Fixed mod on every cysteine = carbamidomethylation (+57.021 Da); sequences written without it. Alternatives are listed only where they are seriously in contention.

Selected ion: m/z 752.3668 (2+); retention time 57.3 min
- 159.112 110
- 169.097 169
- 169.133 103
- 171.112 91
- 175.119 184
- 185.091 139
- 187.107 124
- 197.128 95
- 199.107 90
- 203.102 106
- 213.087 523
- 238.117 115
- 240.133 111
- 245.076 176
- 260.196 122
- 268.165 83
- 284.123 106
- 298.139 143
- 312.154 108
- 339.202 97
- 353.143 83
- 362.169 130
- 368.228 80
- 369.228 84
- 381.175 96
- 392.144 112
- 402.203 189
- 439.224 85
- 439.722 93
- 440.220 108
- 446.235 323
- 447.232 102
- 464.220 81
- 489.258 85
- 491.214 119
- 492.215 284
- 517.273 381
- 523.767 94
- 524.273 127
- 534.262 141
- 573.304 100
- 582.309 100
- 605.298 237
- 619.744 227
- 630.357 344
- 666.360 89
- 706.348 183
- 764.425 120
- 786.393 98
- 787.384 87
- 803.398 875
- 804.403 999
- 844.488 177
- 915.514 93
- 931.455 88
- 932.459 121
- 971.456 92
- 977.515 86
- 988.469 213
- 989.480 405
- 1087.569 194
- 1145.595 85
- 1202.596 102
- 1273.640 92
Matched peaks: 446.235 y4; 517.273 y5; 630.357 y6; 844.488 y8; 915.514 y9; 1087.569 y11; 1202.596 y12; 1273.640 y13; 213.087 b2-H2O; 284.123 b3-H2O; 203.102 a2
ID: ETADN[Deamidated]GATILAGNQK (confidence 98%)
Elemental formula: C61H102N18O26
Calculated monoisotopic mass: 1502.7213 Da
Matched intensity: 23%
Bonds covered: 8 of 14
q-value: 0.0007
Source protein: Glycine--tRNA ligase beta subunit (glyS, Q5LTQ5)
Position in protein: 302-316

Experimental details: Species in the dataset: Alteromonas macleodii and Ruegeria pomeroyi DSS-3. Sample details: strain: DSS-3; material: cells; medium: acetate. The digest was prepared with trypsin. For these measurements the instrument was Orbitrap Fusion.